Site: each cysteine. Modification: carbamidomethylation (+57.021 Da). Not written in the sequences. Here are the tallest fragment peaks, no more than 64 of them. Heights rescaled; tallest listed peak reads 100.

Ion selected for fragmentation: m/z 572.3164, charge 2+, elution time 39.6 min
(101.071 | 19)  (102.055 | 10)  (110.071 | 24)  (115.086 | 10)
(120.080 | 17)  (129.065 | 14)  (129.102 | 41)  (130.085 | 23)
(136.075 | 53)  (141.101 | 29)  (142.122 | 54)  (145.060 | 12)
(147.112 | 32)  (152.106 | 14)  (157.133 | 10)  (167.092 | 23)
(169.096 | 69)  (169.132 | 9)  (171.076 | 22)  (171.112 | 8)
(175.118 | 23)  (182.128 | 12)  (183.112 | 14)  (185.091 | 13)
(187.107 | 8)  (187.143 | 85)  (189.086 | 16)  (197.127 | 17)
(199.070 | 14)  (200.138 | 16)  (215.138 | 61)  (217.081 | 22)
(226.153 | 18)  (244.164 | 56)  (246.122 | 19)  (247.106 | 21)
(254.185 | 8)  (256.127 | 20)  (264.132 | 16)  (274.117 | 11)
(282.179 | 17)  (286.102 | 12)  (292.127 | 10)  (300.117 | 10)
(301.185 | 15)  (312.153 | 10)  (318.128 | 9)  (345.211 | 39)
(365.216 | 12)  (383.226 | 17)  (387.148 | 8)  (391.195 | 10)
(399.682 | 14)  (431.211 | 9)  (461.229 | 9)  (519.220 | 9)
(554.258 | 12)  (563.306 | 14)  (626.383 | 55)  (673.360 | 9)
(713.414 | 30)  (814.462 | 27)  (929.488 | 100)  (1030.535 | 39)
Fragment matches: 929.488 y9 | 187.143 a2 | 169.096 int(PA) | 215.138 b2 | 244.164 y2 | 626.383 y6 | 129.102 y1-H2O | 1030.535 y10 | 345.211 y3 | 147.112 y1 | 713.414 y7 | 141.101 int(PA-CO) | 814.462 y8 | 130.085 y1-NH3 | 217.081 int(TD) | 171.076 int(TS-H2O) | 256.127 int(SPA) | 226.153 y2-H2O | 282.179 int(PAI) | 383.226 int(PAIT) | 197.127 b2-H2O | 189.086 int(TS) | 199.070 int(TD-H2O) | 563.306 precursor-H2O^2 | 185.091 int(SP) | 312.153 b3-H2O | 300.117 int(TDT-H2O) | 318.128 int(TDT) | 431.211 b4
Interpretation: ITDTSPAITPK, probability 99%
Modifications: none; Chemical formula: C50H86N12O18; Monoisotopic mass: 1142.6183 Da; Matched intensity: 63%; Backbone bonds with an ion: 8 of 10; Protein match: BMA-HSR-9, isoform c (Bma-hsr-9, A0A1P6C612); Location: 571-581; Precursor neutral mass: 1142.618 Da

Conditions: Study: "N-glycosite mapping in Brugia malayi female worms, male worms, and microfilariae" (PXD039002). The sample was taken from Brugia malayi. Conditions of this sample: material: microfilariae; time: microfilariae; treatment: PNGase F deglycosylation in 18O water; extract: total tryptic peptides (no enrichment). Cleaved with trypsin. Which instrument and fragmentation? Q Exactive and HCD.